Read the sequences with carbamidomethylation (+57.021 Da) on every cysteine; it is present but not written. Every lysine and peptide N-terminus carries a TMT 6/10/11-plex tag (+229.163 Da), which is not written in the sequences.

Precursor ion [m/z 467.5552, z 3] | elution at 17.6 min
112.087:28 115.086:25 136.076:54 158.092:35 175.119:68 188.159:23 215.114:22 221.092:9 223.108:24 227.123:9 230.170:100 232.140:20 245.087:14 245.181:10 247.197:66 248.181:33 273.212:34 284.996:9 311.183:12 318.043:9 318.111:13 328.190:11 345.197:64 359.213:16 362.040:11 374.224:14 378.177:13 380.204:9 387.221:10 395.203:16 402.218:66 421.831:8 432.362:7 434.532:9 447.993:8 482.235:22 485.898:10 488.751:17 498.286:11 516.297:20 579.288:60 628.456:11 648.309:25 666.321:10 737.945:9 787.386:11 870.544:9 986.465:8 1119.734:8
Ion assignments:
| m/z | ion |
|---|---|
| 175.12 | y1 |
| 232.14 | y2 |
| 395.20 | y3 |
| 482.24 | y4 |
| 579.29 | y5 |
| 345.20 | b1 |
| 402.22 | b2 |
| 328.19 | b4++ |
| 158.09 | y1-NH3 |
| 215.11 | y2-NH3 |
| 378.18 | y3-NH3 |
| 648.31 | y6-H3PO4 |
| 374.22 | a2 |
| 221.09 | internal YG |
| 311.18 | internal GPR |
| 112.09 | immonium R-NH3 |
| 136.08 | immonium Y |
| 230.17 | tag ion |
Best match: DGPRS[+79.9663]PSYGR
Confidence: firm, 99%
Lower-ranked matches: none
Molecular formula: C53[13C]4H91N17[15N]O21P | Precursor mass error: -0.8 ppm | Specificity: one end was not made by the enzyme | Stretches of unproven order: P3-R4

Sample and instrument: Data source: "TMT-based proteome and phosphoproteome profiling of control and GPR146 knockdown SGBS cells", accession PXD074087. Species of origin: Homo sapiens. The study asks how the orphan receptor GPR146 shapes protein abundance and phosphorylation signalling in human SGBS preadipocytes. Control and GPR146 knockdown cells (three replicates each) were multiplexed with TMT6plex and analysed as total proteome input and as TiO2-enriched phosphopeptides, each fractionated by high-pH reversed phase. Sample conditions: strain: SGBS; material: preadipocyte cells; extract: TiO2-enriched phosphopeptides; multiplexed conditions: control and GPR146 knockdown, 3 replicates each. Proteolysis: trypsin. For these measurements the instrument was Orbitrap Fusion Lumos and fragmentation was done by HCD.